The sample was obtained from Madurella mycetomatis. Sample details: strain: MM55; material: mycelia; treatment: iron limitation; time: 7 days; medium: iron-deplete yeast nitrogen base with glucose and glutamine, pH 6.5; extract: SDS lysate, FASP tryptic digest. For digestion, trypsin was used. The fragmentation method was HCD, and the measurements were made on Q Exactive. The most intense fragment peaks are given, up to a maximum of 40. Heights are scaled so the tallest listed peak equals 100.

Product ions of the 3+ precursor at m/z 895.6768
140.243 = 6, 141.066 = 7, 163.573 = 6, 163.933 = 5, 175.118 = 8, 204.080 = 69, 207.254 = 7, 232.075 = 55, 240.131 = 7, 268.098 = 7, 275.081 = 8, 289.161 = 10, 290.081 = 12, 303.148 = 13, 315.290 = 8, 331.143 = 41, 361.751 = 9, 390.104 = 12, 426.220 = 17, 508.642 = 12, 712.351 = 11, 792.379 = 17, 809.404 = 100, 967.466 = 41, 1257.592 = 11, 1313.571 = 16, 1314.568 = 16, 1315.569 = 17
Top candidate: C(cam)AVC(cam)NDTDFC(cam)EGC(cam)EASPANTHNR (prob. 90%)
PTMs: carbamidomethylation on C1, carbamidomethylation on C4, carbamidomethylation on C10 and carbamidomethylation on C13
Precursor mass error: -0.8 ppm
Source protein: Next to BRCA1 gene 1 protein (MMYC01_202256, A0A175WAK3)
Protein's organism: Madurella mycetomatis
Observed mass: 2684.009 Da
Assignments:
140.243 = 6 none, 141.066 = 7 none, 163.573 = 6 none, 163.933 = 5 none, 175.118 = 8 y1+, 204.080 = 69 a2+, 207.254 = 7 none, 232.075 = 55 b2+, 240.131 = 7 none, 268.098 = 7 none, 275.081 = 8 int C(cam)N, 289.161 = 10 y2+, 290.081 = 12 int C(cam)E, 303.148 = 13 a3+, 315.290 = 8 none, 331.143 = 41 b3+, 361.751 = 9 none, 390.104 = 12 none, 426.220 = 17 y3+, 508.642 = 12 none, 712.351 = 11 y6+, 792.379 = 17 y7-NH3+, 809.404 = 100 y7+, 967.466 = 41 y9+, 1257.592 = 11 none, 1313.571 = 16 y12+, 1314.568 = 16 y12+ isotope, 1315.569 = 17 y12+ 2nd isotope